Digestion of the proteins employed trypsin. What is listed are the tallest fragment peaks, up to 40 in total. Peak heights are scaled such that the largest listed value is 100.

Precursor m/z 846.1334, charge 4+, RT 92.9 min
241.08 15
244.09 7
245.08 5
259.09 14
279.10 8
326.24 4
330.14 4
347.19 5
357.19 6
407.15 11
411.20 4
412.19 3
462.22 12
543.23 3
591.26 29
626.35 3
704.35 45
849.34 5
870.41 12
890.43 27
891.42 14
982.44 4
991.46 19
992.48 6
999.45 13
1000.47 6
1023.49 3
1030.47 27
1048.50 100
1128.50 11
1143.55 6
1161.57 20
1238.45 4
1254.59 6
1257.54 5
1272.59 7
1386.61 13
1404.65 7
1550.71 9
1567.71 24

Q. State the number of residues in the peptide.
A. A total of 30 residues.

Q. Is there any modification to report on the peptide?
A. None.

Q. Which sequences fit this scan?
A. LVLNGEEDEEEEGGNTVYDQLGTWIEDEAK [almost certain, 99%]

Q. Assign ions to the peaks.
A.
241.08,int. EE-18
244.09,int. DQ
245.08,int. ED
259.09,int. EE
279.10,int. YD
326.24,b3
330.14,int. GGNT
347.19,y3
407.15,int. YDQ
462.22,y4
591.26,y5
626.35,b6
704.35,y6
870.41,b8
890.43,y7
982.44,b9-17
991.46,y8
999.45,b9
1030.47,y9-18
1048.50,y9
1128.50,b10
1143.55,y10-18
1161.57,y10
1257.54,b11
1272.59,y11-17
1386.61,b12
1404.65,y12
1550.71,y13-17
1567.71,y13

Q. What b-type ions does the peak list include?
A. b3, b6, b8, b9, b10, b11 and b12.

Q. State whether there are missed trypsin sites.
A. None were missed.

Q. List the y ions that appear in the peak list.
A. y3, y4, y5, y6, y7, y8, y9, y10, y12 and y13.